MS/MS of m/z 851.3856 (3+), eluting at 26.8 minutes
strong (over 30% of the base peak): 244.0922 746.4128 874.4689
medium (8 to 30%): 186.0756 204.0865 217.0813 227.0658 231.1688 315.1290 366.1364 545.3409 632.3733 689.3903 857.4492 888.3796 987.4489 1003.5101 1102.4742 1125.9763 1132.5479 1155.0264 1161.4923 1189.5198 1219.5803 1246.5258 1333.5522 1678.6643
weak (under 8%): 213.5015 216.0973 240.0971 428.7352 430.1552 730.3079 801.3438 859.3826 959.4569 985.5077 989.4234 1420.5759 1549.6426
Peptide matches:
1. DQADGSRASVDSGSSEEQGGSSRALV - 99%
PTMs: none; Chemical formula: C98H162N34O46; Precursor mass error: -1.3 ppm; Intensity explained: 89%; Protein: Polymeric immunoglobulin receptor (PIGR, P01833); Neutral mass: 2551.135 Da; Order not shown by the fragments: D1-Q2, G5-R7, S22-R23, L25-V26
What each peak is: 231.1688 y2 | 545.3409 y5 | 632.3733 y6 | 689.3903 y7 | 746.4128 y8 | 874.4689 y9 | 1003.5101 y10 | 1132.5479 y11 | 1219.5803 y12 | 1155.0264 y24 2+ | 244.0922 b2 | 315.1290 b3 | 430.1552 b4 | 730.3079 b7 | 801.3438 b8 | 888.3796 b9 | 987.4489 b10 | 1102.4742 b11 | 1189.5198 b12 | 1246.5258 b13 | 1333.5522 b14 | 1420.5759 b15 | 1549.6426 b16 | 1678.6643 b17 | 1125.9763 b23 2+ | 1161.4923 b24 2+ | 857.4492 y9-NH3 | 428.7352 y9-H2O 2+ | 985.5077 y10-H2O | 227.0658 b2-NH3 | 216.0973 a2 | 959.4569 a10 | 217.0813 int. SE

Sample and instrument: Derived from Homo sapiens. Breast milk peptide extracts analysed by HPLC-high resolution MS/MS on a Q Exactive instrument; peptides matched to bovine milk proteins. Sample conditions: material: breast milk. Fragmentation method: HCD.